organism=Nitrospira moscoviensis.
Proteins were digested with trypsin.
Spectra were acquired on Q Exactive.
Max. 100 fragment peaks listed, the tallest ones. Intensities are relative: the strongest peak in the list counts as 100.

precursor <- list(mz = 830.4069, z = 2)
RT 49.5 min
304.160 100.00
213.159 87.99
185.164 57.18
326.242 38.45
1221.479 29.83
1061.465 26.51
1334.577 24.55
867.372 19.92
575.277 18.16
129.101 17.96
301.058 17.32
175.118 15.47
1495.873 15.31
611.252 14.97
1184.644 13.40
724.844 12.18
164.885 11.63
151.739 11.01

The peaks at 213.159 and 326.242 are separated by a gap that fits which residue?
The peaks are 113.083 apart, matching leucine or isoleucine (L/I) with residue mass 113.084.

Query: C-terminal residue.
Arginine, R.

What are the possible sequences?
1. IVILC(+57.02)GHYEGVDER: 99%

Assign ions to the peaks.
y1 (175.118), a2 (185.164), b2 (213.159), y2 (304.160), b3 (326.242), y5 (575.277), y10(2+) (611.252), y7 (867.372), y9 (1061.465), y10 (1221.479), y11 (1334.577)

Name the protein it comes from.
tRNA (guanine-N(1)-)-methyltransferase (trmD, A0A0K2GH73), residues 113 to 126.

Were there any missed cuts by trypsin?
No, none.

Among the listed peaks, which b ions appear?
b2 and b3.